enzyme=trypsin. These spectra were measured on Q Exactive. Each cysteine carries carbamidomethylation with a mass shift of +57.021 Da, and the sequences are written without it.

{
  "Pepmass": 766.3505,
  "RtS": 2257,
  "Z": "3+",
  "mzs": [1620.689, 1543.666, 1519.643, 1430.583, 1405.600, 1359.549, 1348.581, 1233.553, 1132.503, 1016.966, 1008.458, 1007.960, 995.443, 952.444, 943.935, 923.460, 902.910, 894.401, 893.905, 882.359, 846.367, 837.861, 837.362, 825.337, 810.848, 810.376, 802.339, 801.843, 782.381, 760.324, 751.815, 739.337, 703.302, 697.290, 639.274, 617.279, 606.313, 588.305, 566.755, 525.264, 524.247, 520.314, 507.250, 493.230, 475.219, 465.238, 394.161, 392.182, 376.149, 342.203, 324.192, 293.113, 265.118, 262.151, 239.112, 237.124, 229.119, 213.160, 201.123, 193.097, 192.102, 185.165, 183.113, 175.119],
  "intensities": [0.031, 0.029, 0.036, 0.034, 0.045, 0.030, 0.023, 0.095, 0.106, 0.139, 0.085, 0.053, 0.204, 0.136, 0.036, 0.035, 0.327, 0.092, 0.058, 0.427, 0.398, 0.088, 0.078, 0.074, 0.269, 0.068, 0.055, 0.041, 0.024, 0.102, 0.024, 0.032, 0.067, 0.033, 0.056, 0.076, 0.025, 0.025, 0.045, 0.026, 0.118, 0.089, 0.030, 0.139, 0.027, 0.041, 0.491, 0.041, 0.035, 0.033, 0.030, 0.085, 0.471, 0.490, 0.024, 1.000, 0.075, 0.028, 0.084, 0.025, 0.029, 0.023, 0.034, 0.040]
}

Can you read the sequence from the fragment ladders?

The precursor's neutral mass is 2296.030 Da, given m/z 766.3505 and charge 3+.

y ions read from the C-terminal end; the starting point is water plus a proton (19.018):
y1 175.119: +156.101 = R
y2 262.151: +87.032 = S
y4 524.247: +262.096 = a gap, perhaps D + F, or M + M
y5 639.274: +115.027 = D
y? 825.337: +186.063 = a gap, perhaps W, or A + D, or E + G
y? 882.359: +57.022 = G
y? 995.443: +113.084 = L/I
y? 1132.503: +137.060 = H
y? 1233.553: +101.050 = T
y? 1348.581: +115.028 = D
y? 1405.600: +57.019 = G
y? 1519.643: +114.043 = N
y? 1620.689: +101.046 = T
From the final y ion to the full peptide (MH+): 676.35 = a gap of unknown composition

b series, reading in from the N-terminus, initial value a proton (1.007):
b2 265.118: +264.111 = a gap, perhaps T + Y
b3 394.161: +129.043 = E
b4 493.230: +99.069 = V
b5 606.313: +113.083 = L/I

Joining the ladders at b 606.313 and y 1620.689: 71.04 = A

These singly charged ions give only part of the sequence: [264.111 Da]EVLATNGDTHLG[186.063 Da]D[262.096 Da]SR. Each L may be isoleucine.

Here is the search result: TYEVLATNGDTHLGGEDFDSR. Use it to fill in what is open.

TY weighs 264.111, for the gap of 264.111.
GE weighs 186.064, for the gap of 186.063.
FD weighs 262.095, for the gap of 262.096.
Peptide mass: 2296.024 Da (calculated).

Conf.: 0.99
Identified fragments: {"a2": 237.124, "b3": 394.161, "y2": 262.151, "b2": 265.118, "y8": 882.359, "y16^2+": 846.367, "y17^2+": 902.910, "y15^2+": 810.848, "y9": 995.443, "b4": 493.230, "y19^2+": 1016.966, "y18^2+": 952.444, "y4": 524.247, "y10": 1132.503, "y14^2+": 760.324, "y11": 1233.553, "y17-NH3^2+": 894.401, "y16-NH3^2+": 837.861, "y19-NH3^2+": 1008.458, "YE internal": 293.113, "EV-CO internal": 201.123, "y16-H2O^2+": 837.362, "y11^2+": 617.279, "EV internal": 229.119, "y7": 825.337, "y13^2+": 703.302, "y17-H2O^2+": 893.905, "y5": 639.274, "y15-NH3^2+": 802.339, "y19-H2O^2+": 1007.960, "y10^2+": 566.755, "y13": 1405.600, "a4": 465.238, "y15-H2O^2+": 801.843, "YEV internal": 392.182, "y1": 175.119, "y14": 1519.643, "y18-NH3^2+": 943.935, "b3-H2O": 376.149, "EVL internal": 342.203, "y15": 1620.689, "EVL-H2O internal": 324.192, "VL internal": 213.160, "b4-H2O": 475.219, "b5": 606.313, "b5-H2O": 588.305, "y14-NH3^2+": 751.815, "TH internal": 239.112, "VL-CO internal": 185.165, "y12": 1348.581}